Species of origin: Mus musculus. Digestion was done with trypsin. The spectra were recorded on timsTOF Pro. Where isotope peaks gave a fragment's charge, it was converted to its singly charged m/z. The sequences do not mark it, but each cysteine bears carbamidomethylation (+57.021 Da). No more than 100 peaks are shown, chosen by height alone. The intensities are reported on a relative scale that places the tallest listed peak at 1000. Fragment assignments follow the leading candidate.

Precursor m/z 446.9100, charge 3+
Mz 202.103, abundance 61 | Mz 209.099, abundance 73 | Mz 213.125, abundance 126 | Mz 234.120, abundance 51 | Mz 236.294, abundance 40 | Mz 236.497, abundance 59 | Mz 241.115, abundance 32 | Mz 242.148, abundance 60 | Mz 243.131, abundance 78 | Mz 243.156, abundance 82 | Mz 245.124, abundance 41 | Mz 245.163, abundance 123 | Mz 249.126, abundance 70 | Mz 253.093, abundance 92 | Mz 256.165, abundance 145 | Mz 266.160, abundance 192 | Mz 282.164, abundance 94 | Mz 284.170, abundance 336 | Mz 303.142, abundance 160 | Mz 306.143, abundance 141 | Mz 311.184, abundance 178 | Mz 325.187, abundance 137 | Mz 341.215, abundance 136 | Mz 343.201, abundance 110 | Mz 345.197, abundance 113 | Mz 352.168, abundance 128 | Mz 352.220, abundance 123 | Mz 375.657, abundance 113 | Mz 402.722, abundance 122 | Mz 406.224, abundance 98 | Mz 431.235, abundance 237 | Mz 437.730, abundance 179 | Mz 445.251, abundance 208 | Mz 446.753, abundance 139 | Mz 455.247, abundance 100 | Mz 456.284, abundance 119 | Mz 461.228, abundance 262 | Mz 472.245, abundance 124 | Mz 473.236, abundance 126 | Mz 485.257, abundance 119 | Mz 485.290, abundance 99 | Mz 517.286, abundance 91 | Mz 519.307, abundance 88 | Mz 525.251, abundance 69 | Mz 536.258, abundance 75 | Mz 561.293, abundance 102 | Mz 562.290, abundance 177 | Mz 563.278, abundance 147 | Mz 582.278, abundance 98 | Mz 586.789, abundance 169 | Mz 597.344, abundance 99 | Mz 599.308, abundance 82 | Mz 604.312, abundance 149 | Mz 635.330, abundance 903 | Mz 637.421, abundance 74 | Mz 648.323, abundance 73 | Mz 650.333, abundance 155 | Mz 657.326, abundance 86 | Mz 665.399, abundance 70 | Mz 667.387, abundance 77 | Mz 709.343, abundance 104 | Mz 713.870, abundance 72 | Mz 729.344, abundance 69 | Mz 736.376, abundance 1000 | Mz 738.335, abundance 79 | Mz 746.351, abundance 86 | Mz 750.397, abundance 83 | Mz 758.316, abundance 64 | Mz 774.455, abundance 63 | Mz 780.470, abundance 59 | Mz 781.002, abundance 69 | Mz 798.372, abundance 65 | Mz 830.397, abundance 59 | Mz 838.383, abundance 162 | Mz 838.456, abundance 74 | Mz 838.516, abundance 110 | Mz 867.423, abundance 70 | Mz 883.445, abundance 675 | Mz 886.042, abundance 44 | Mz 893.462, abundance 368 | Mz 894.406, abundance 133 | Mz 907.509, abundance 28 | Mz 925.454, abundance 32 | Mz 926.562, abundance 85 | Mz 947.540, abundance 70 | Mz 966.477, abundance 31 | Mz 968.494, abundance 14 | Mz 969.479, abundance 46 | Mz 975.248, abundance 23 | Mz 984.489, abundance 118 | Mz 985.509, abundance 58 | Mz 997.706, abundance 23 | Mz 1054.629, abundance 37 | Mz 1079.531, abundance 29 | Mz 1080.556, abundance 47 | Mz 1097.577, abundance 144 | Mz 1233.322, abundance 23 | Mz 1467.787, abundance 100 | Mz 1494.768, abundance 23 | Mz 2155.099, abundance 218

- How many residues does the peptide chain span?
  11 residues long.

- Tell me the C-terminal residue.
  K, lysine.

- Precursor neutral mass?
  From (m/z − 1.00728) × 3 we get 1337.708 Da.

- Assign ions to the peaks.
  284.170: y_2, 431.235: y_3, 635.330: y_5, 736.376: y_6, 883.445: y_7, 984.489: y_8, 1097.577: y_9, 242.148: b_2, 456.284: b_4, 266.160: y_2-H2O, 966.477: y_8-H2O, 1080.556: y_9-NH3, 604.312: y_10-H2O 2+, 306.143: int(FTG)

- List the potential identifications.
  LQLTFTGFFHK
Confidence: 0.99

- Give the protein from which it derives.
  Polycomb protein Suz12 (Suz12, Q80U70), residues 159 to 169.

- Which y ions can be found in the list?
  y2, y3, y5, y6, y7, y8 and y9.

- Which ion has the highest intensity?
  The peak at m/z 736.376 is the ion y_6, which here means the last 6 residues (TGFFHK), charge 1+.